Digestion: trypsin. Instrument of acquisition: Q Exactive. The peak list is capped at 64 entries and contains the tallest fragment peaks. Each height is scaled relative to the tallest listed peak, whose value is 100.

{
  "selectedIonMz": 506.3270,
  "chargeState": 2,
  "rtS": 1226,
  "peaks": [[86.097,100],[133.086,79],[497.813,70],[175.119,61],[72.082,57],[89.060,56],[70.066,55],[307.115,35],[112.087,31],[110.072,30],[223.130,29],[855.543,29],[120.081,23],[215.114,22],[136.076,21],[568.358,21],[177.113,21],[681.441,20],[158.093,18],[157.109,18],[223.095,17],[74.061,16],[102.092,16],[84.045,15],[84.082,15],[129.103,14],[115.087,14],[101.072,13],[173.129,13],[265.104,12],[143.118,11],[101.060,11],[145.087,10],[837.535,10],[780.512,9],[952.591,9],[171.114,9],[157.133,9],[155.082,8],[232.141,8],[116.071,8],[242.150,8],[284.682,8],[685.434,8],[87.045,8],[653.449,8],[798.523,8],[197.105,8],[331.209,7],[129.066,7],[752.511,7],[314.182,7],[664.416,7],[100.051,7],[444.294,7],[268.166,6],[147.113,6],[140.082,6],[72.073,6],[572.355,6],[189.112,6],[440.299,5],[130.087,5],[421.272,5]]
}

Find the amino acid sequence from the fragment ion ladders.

The precursor ion at m/z 506.3270 carries charge 2+, so its neutral mass is 1010.639 Da.

y ladder from the C-terminus, baseline water + proton = 19.018:
y1 175.119: +156.101 = R
y2 232.141: +57.022 = G
y3 331.209: +99.068 = V
y4 444.294: +113.085 = L/I
y5 572.355: +128.061 = Q
y6 685.434: +113.079 = L/I
y7 798.523: +113.089 = L/I
y8 855.543: +57.020 = G
Gap from the last y ion to MH+: 156.10 = R

b series, read from the N-terminus, beginning at a proton (1.007):
b? 440.299: +439.292 = a gap, left open
b? 568.358: +128.059 = Q
b? 681.441: +113.083 = L/I
b? 780.512: +99.071 = V
b? 837.535: +57.023 = G
Delta (MH+ - H2O - last b): 156.10 = R

The peptide matched here is RGLLQLVGR; its mass is calculated as 1010.635 Da. Caveat: nothing in these steps tells L from I.

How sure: 99%
Peak identities: 175.119 y1, 232.141 y2, 331.209 y3, 444.294 y4, 572.355 y5, 685.434 y6, 798.523 y7, 855.543 y8, 440.299 b4, 568.358 b5, 284.682 b5++, 681.441 b6, 780.512 b7, 837.535 b8, 157.109 y1-H2O, 158.093 y1-NH3, 215.114 y2-NH3, 314.182 y3-NH3, 197.105 b2-NH3, 664.416 b6-NH3, 653.449 a6, 752.511 a7, 497.813 p-NH3++, 143.118 int. GL-CO, 171.114 int. GL, 242.150 int. LQ, 72.082 immonium V, 84.045 immonium Q-NH3, 86.097 immonium L/I, 101.072 immonium Q, 112.087 immonium R-NH3